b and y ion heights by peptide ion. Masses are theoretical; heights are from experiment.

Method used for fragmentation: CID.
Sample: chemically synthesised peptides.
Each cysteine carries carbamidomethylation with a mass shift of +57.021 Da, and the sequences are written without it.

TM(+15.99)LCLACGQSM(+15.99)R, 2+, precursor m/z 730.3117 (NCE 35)
249.090 ... 1626 = b2
322.154 ... 420 = y2
362.174 ... 1453 = b3
377.652 ... 118 = y6++
409.186 ... 3142 = y3
413.171 ... 365 = y7++
522.205 ... 1801 = b4
537.245 ... 1229 = y4
549.728 ... 506 = y9++
594.266 ... 6279 = y5
606.270 ... 2366 = y10++
635.289 ... 2803 = b5
679.788 ... 662 = y11++
706.326 ... 3835 = b6
754.297 ... 10000 = y6
825.334 ... 9785 = y7
866.357 ... 2681 = b7
923.378 ... 461 = b8
938.418 ... 5332 = y8
1051.437 ... 2363 = b9
1098.449 ... 5566 = y9
1138.469 ... 712 = b10
1211.533 ... 6182 = y10
1285.504 ... 817 = b11

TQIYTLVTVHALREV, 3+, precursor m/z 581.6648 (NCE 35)
202.119 ... 18 = y3++
230.114 ... 1155 = b2
247.129 ... 35 = y2
294.179 ... 13 = y5++
343.198 ... 428 = b3
362.709 ... 148 = y6++
403.230 ... 91 = y3
412.243 ... 72 = y7++
462.767 ... 373 = y8++
506.261 ... 111 = b4
512.301 ... 176 = y9++
516.314 ... 226 = y4
568.843 ... 337 = y10++
587.351 ... 136 = y5
607.309 ... 62 = b5
614.340 ... 26 = b11++
619.367 ... 632 = y11++
700.898 ... 2515 = y12++
720.393 ... 61 = b6
724.410 ... 228 = y6
748.933 ... 421 = b13++
757.440 ... 10000 = y13++
819.461 ... 49 = b7
821.470 ... 77 = y14++
823.478 ... 66 = y7
920.509 ... 17 = b8
924.526 ... 107 = y8
1019.577 ... 8 = b9
1023.595 ... 36 = y9
1136.679 ... 6 = y10
1237.726 ... 4 = y11
1400.790 ... 1 = y12

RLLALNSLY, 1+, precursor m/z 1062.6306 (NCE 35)
382.197 ... 132 = y3
383.277 ... 948 = b3
454.314 ... 1357 = b4
496.240 ... 129 = y4
567.398 ... 2288 = b5
609.324 ... 201 = y5
680.361 ... 830 = y6
681.441 ... 2808 = b6
768.473 ... 6060 = b7
793.445 ... 246 = y7
881.557 ... 10000 = b8
906.529 ... 206 = y8

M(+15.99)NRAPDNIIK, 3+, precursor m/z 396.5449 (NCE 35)
147.113 ... 3062 = y1
187.144 ... 1247 = y3++
209.597 ... 2964 = b3++
244.166 ... 1349 = y4++
245.116 ... 4846 = b4++
260.197 ... 2791 = y2
262.086 ... 1760 = b2
293.642 ... 825 = b5++
350.205 ... 7222 = y6++
351.155 ... 4744 = b6++
373.281 ... 4355 = y3
408.177 ... 1382 = b7++
418.187 ... 4062 = b3
463.775 ... 10000 = y8++
464.719 ... 3479 = b8++
487.324 ... 4297 = y4
489.224 ... 4526 = b4
520.796 ... 5195 = y9++
521.261 ... 3342 = b9++
586.277 ... 335 = b5
602.351 ... 1914 = y5
699.404 ... 8101 = y6
701.304 ... 326 = b6
770.441 ... 240 = y7
815.346 ... 431 = b7
926.542 ... 68 = y8
928.431 ... 356 = b8

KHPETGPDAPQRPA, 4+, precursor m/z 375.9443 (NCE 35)
164.757 ... 8 = b4+++
182.111 ... 10 = b3++
187.108 ... 194 = y2
198.440 ... 15 = b5+++
217.447 ... 3 = b6+++
236.137 ... 5 = y4++
246.632 ... 45 = b4++
249.798 ... 30 = b7+++
266.161 ... 185 = b2
284.664 ... 10000 = y5++
288.140 ... 109 = b8+++
297.156 ... 99 = b5++
311.819 ... 926 = b9+++
320.182 ... 472 = y6++
325.666 ... 164 = b6++
343.209 ... 717 = y3
344.170 ... 415 = b10+++
363.214 ... 308 = b3
386.856 ... 71 = b11+++
426.222 ... 48 = y8++
431.706 ... 4519 = b8++
438.890 ... 512 = b12+++
458.225 ... 1121 = y13+++
467.225 ... 5605 = b9++
471.241 ... 1748 = b13+++
471.267 ... 1748 = y4
492.257 ... 55 = b4
505.257 ... 58 = y10++
515.751 ... 98 = b10++
568.320 ... 1685 = y5
593.304 ... 18 = b5
618.304 ... 5 = y12++
639.357 ... 20 = y6
650.326 ... 95 = b6
657.831 ... 1 = b12++
706.357 ... 5 = b13++
747.378 ... 3 = b7
862.405 ... 4 = b8
933.442 ... 4 = b9

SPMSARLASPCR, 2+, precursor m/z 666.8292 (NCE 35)
316.133 ... 974 = b3
335.150 ... 439 = y2
352.181 ... 190 = y6++
372.197 ... 1617 = b7++
403.165 ... 555 = b4
407.716 ... 82 = b8++
430.232 ... 580 = y7++
432.202 ... 4722 = y3
451.232 ... 245 = b9++
465.751 ... 1388 = y8++
474.202 ... 1042 = b5
509.267 ... 1830 = y9++
519.234 ... 10000 = y4
574.787 ... 3601 = y10++
590.271 ... 5913 = y5
623.313 ... 1287 = y11++
630.303 ... 7056 = b6
703.356 ... 8784 = y6
743.387 ... 1313 = b7
814.424 ... 6641 = b8
859.457 ... 277 = y7
901.456 ... 9365 = b9
930.494 ... 183 = y8
998.509 ... 368 = b10
1017.526 ... 735 = y9
1148.566 ... 99 = y10
1158.539 ... 4133 = b11